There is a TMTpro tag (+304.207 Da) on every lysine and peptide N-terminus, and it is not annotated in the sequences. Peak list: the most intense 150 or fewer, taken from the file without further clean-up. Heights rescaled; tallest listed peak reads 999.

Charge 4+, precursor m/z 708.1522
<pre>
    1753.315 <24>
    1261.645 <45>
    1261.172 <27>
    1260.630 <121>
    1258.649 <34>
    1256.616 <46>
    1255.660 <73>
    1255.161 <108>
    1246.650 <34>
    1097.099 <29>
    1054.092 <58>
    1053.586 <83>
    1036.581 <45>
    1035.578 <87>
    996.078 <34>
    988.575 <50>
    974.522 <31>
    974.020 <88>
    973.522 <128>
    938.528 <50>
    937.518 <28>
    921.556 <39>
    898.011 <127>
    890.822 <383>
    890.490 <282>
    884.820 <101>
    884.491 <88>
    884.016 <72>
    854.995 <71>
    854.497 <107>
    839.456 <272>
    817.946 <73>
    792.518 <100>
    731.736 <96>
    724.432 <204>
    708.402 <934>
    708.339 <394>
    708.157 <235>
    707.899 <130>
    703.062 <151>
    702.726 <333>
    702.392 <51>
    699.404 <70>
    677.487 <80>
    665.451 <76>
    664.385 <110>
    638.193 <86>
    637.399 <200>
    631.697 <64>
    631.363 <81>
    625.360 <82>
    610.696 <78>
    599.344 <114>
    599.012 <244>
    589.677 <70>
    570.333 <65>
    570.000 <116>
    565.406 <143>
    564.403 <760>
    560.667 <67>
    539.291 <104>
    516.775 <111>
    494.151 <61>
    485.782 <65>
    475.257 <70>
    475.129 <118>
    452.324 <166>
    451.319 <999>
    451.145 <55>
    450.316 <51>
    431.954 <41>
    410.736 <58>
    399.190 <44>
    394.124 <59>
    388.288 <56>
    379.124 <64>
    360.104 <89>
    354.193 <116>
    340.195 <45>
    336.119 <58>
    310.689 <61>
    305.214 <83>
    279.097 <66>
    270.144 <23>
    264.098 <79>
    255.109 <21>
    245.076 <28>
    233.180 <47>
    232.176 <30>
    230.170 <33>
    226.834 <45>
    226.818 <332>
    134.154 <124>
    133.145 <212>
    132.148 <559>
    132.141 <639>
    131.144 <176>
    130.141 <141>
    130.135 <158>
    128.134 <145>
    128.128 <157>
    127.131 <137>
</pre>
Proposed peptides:
* SRIDKLEQESPVDSWK (0.90)
Mods: only the fixed ones | Precursor error: -2.0 ppm | Explained intensity: 49% | Cleavages seen: 7 of 15 | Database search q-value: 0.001 | Protein match: Regulatory protein (phcB, Q6MIS7) | Position in protein: 167-182 | Order not fixed by the main ion series: S1-E9
Matched peaks:
451.319	y1+
132.141	tag reporter
132.148	tag reporter
702.726	b13+++
839.456	y4+
599.012	b10+++
708.157	precursor++++
133.145	tag reporter
724.432	y3+
637.399	y2+
131.144	tag reporter
452.324	y1+ iso1
130.135	tag reporter
128.128	tag reporter
703.062	b13+++ iso1
128.134	tag reporter
130.141	tag reporter
127.131	tag reporter
898.011	b10++
134.154	tag reporter
570.000	b9+++
599.344	b10+++ iso1
664.385	b12+++
854.497	b9++
731.736	b14+++
1035.578	y6+
305.214	cleaved tag
1053.586	b13++
631.363	b11+++
854.995	b9++ iso1
570.333	b9+++ iso1
631.697	b11+++ iso1
310.689	y2-NH3++
1054.092	b13++ iso1
938.528	y5+
1036.581	y6+ iso1
399.190	internal SPVD
996.078	b12++
1097.099	b14++

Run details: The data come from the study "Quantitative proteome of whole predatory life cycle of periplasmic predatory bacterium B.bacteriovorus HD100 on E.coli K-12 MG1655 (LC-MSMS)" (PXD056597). Species of origin: Bdellovibrio bacteriovorus HD100. The sample: strain: HD100 and K-12 MG1655; material: cell pellet; genotype: wild type; medium: Ca/HEPES buffer. The sample was digested using trypsin. These spectra were measured on Orbitrap Fusion Lumos.